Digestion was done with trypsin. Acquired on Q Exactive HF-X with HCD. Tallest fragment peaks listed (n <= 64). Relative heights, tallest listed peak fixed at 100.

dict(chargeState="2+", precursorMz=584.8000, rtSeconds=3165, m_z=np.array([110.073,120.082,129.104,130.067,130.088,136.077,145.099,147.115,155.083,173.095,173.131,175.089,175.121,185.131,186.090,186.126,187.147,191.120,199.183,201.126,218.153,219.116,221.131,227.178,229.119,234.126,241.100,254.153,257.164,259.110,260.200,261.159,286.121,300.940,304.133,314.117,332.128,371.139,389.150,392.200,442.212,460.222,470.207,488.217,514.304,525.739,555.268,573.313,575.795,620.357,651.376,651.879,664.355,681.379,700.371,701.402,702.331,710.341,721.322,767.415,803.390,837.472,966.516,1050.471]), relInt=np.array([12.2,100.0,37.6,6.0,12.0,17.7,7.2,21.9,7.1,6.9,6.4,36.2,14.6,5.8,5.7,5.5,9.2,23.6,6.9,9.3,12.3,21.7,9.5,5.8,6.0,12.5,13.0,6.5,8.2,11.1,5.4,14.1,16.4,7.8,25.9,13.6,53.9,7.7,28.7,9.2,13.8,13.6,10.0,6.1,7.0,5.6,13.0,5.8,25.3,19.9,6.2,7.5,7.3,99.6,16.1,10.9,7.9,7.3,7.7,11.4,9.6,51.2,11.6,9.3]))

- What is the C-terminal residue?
  R, arginine.

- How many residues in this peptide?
  Residue count: 9.

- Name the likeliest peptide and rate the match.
  W(ox)EGVPFYVR
Posterior probability: 90%

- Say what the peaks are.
  120.08: F immonium | 681.38: y5 | 332.13: b2 | 837.47: y7 | 175.09: a1 | 389.15: b3 | 304.13: a2 | 575.80: p-H2O^2 | 136.08: Y immonium | 175.12: y1 | 460.22: a4 | 314.12: b2-H2O | 966.52: y8 | 470.21: b4-H2O | 257.16: y2-NH3 | 371.14: b3-H2O | 664.36: y5-NH3 | 254.15: int GVP | 488.22: b4

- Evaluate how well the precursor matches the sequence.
  The error is +12.1 ppm relative to the theoretical m/z of 584.7929.